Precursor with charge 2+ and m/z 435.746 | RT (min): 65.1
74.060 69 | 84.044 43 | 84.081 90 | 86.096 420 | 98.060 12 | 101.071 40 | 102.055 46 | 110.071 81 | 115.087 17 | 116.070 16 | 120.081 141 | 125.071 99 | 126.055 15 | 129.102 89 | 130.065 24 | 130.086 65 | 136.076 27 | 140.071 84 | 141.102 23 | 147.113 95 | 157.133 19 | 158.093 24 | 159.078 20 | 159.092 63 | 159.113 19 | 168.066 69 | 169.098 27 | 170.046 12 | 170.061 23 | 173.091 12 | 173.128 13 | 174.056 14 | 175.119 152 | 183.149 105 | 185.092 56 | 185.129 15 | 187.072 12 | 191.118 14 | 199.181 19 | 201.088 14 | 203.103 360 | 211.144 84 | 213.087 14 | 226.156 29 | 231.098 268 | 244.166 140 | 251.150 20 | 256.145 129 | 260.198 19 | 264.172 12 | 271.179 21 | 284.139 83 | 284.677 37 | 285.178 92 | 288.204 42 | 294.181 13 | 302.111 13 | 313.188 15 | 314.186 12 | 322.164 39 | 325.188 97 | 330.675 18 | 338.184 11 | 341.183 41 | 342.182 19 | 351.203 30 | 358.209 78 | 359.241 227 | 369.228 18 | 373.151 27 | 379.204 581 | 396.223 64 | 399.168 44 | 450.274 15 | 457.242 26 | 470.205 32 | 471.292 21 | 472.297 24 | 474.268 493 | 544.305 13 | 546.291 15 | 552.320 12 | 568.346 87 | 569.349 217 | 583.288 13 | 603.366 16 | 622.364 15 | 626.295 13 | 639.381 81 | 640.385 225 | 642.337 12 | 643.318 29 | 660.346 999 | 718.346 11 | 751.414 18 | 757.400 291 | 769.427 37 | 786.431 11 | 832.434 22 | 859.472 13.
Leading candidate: LPWDAIR
Conf.: 99%
Calculated mass: 869.4759 Da
Explained intensity: 53%
Bonds covered: 6 of 6
Measured neutral mass: 869.477 Da
Stretches of unproven order: none
Peak annotations:
y1 175.119
y2 288.204
y3 359.241
y4 474.268
y5 660.346
y5^2+ 330.675
y6 757.400
y6^2+ 379.204
b2 211.144
b5 583.288
y1-NH3 158.093
y2-NH3 271.179
y4-NH3 457.242
y5-H2O 642.337
y5-NH3 643.318
y5-NH3^2+ 322.164
a2 183.149
a3 369.228
int AI-CO 157.133
int DA-CO 159.078
int AI 185.129
int DA 187.072
int PW-CO 256.145
int PW 284.139
int WDA 373.151
int PWD 399.168
int PWDA 470.205
immonium L/I 86.096
immonium W 159.092

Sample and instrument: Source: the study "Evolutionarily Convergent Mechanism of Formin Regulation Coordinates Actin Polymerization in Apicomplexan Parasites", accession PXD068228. The sample analysed here came from Toxoplasma gondii ME49. Sample conditions: strain: ME49; extract: in-gel tryptic digest. Proteins were subjected to digestion with trypsin. The mass spectrometer was Orbitrap Eclipse.